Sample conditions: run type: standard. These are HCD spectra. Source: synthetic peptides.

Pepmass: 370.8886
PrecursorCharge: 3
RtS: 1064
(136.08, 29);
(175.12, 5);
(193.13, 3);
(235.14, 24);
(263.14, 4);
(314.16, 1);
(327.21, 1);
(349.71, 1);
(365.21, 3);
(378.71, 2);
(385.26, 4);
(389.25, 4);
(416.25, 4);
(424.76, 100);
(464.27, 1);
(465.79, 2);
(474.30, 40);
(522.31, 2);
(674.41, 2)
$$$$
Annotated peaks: 136.08 [imm(Y)]; 175.12 [y1]; 193.13 [y3^2]; 235.14 [a2]; 263.14 [b2]; 327.21 [AVR internal]; 365.21 [parent-NH3^3]; 385.26 [y3]; 389.25 [y6^2]; 416.25 [y7-NH3^2]; 424.76 [y7^2]; 464.27 [AVRH internal]; 465.79 [y8-NH3^2]; 474.30 [y8^2]; 522.31 [y4]
Interpretation: YVAVRHPLR
Confidence in the match: 0.99
Modifications: none; Chemical formula: C51H83N17O11; Mass error: -1.6 ppm; Share of listed intensity explained: 97%; Order taken from the database: V4-R5, P7-L8